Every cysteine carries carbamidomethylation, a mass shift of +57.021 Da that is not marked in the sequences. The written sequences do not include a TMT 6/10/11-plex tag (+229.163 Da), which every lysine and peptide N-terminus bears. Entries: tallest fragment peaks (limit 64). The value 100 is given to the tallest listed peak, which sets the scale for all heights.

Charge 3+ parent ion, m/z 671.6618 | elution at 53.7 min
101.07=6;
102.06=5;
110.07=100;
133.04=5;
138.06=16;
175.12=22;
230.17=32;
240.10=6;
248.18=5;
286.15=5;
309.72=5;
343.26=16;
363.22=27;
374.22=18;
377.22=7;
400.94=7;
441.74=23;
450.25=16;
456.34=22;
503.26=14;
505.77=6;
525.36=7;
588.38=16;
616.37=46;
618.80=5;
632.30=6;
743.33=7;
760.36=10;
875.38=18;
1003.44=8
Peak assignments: 101.07 (immonium Q) | 102.06 (immonium E) | 110.07 (immonium H) | 133.04 (immonium C(cam)) | 175.12 (y1) | 230.17 (whole tag) | 286.15 (y2-NH3) | 343.26 (b1) | 374.22 (y3) | 377.22 (b4++) | 441.74 (b5++) | 456.34 (b2) | 503.26 (y4) | 505.77 (b6++) | 588.38 (a3) | 616.37 (b3) | 618.80 (b8-NH3++) | 632.30 (y5) | 743.33 (y6-NH3) | 760.36 (y6) | 875.38 (y7) | 1003.44 (y8)
Shortlist:
#1 ILCHEQQDQEEAQR (prob. 99%)
Formula: C79[13C]4H134N25[15N]O30S; Theoretical neutral mass: 2011.9584 Da; Precursor error: +2.5 ppm; Bonds covered: 12 of 13; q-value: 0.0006; Source protein: Serine/threonine-protein kinase 16 (Stk16, O88697); Protein positions: 51-64; Protein's organism: Mus musculus; Precursor neutral mass: 2011.964 Da; Stretches of unproven order: A12-Q13

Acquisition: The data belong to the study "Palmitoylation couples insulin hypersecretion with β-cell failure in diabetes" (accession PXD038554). The specimen is from Mus musculus. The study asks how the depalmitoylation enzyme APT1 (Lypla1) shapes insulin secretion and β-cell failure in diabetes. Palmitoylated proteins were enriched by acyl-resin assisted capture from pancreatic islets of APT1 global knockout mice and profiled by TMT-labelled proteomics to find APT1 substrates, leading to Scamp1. Recorded for this sample: material: pancreatic islets; extract: acyl-RAC palmitoylated protein enrichment. The peptides come from proteins digested with trypsin. Acquired on Q Exactive HF.